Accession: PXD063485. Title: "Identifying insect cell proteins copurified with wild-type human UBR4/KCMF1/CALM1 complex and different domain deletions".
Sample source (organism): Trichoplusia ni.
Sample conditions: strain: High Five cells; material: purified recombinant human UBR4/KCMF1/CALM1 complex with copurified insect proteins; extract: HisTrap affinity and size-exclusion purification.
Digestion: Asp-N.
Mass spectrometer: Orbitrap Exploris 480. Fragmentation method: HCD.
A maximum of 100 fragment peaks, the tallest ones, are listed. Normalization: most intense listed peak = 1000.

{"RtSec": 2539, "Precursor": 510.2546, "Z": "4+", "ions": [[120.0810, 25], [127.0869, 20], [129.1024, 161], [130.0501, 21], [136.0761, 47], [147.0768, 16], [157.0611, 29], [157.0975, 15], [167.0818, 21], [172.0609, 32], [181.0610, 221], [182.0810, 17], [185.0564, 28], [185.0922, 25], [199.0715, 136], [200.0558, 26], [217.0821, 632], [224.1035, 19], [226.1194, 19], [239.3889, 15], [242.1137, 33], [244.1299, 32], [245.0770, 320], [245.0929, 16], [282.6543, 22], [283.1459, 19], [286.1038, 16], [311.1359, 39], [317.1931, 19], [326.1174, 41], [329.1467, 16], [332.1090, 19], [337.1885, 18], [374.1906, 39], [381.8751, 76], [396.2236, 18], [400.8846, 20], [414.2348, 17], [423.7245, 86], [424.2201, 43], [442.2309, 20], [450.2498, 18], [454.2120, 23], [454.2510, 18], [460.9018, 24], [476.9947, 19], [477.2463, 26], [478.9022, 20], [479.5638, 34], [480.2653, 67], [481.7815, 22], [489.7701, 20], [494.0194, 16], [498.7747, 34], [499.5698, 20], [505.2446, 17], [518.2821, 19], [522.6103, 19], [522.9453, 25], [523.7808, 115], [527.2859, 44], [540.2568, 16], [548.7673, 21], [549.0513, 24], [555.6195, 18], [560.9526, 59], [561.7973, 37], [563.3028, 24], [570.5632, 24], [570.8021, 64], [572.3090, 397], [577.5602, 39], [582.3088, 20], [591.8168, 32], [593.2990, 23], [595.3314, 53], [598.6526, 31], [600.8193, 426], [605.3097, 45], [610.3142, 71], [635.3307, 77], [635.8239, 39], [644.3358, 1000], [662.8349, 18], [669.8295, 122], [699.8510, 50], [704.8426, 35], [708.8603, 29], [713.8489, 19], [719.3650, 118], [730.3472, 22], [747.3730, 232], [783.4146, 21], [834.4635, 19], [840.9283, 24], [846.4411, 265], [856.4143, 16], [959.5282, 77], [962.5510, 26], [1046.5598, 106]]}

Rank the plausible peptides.
DELDKVELQRDDQHARA
Confidence: 99%

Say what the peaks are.
217.0821	a_2
245.0770	b_2
283.1459	y_5-NH3(2+)
317.1931	y_3
454.2510	y_4
522.6103	y_13(3+)
522.9453	y_13(3+)+i
540.2568	y_9-NH3(2+)
548.7673	y_9(2+)
560.9526	y_14(3+)
582.3088	y_5
598.6526	y_15(3+)
605.3097	y_10(2+)
669.8295	y_11(2+)
719.3650	y_12(2+)
783.4146	y_13(2+)
840.9283	y_14(2+)

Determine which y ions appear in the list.
y3, y4, y5, y9, y10, y11, y12, y13, y14 and y15.